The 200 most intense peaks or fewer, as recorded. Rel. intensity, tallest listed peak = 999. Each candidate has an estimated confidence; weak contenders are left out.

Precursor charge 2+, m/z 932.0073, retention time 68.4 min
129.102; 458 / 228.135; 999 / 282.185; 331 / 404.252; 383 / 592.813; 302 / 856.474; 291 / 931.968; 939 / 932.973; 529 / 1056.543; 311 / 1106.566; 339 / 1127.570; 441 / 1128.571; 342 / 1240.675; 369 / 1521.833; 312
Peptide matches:
1) NLNPAIIASN[+0.9840]GVFFVASK	0.80
2) none of these	0.20
Fragment matches: y4 404.252; y10 1056.543; y11 1127.570; y12 1240.675; y15 1521.833; b2 228.135; y1-H2O 129.102; y11 13C 1128.571

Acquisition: Source species: Brucella abortus. The sample: strain: 104-M; material: cells. The enzyme used for digestion was trypsin. The spectra were recorded on Q Exactive.